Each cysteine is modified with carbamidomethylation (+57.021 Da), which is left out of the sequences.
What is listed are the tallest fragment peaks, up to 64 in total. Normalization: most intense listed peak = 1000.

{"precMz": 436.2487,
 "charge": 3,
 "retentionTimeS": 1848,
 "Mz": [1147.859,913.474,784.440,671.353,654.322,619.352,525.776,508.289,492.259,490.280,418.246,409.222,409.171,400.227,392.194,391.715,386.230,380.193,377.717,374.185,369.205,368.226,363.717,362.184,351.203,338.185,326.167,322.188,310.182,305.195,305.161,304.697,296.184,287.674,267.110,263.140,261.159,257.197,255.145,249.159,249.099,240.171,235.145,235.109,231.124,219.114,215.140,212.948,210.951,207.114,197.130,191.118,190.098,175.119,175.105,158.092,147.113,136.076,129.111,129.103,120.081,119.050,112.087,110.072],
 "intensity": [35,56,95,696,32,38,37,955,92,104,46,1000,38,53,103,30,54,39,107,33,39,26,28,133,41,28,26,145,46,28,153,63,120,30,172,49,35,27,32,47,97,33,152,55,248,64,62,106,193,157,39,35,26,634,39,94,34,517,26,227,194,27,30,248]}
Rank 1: KKHELYVSFR
Confidence: 99%
Monoisotopic mass: 1305.7194 Da
Precursor mass error: +3.8 ppm
Observed mass: 1305.724 Da
Ions assigned:
- 110.072: imm. H
- 112.087: imm. R-NH3
- 120.081: imm. F
- 129.103: b2^2
- 136.076: imm. Y
- 158.092: y1-NH3
- 175.119: y1
- 207.114: int SF-CO
- 235.109: int SF
- 235.145: int YV-CO
- 240.171: b2-NH3
- 249.099: int HE-H2O
- 257.197: b2
- 263.140: int YV
- 267.110: int HE
- 305.161: y2-NH3
- 310.182: b5-NH3^2
- 322.188: y2
- 362.184: int HEL-H2O
- 380.193: int HEL
- 391.715: b6-NH3^2
- 392.194: y3-NH3
- 400.227: b6^2
- 409.222: y3
- 490.280: y4-H2O
- 508.289: y4
- 525.776: y8^2
- 619.352: b5-NH3
- 654.322: y5-NH3
- 671.353: y5
- 784.440: y6
- 913.474: y7

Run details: Sampled organism(s): Homo sapiens. The fragmentation method was HCD.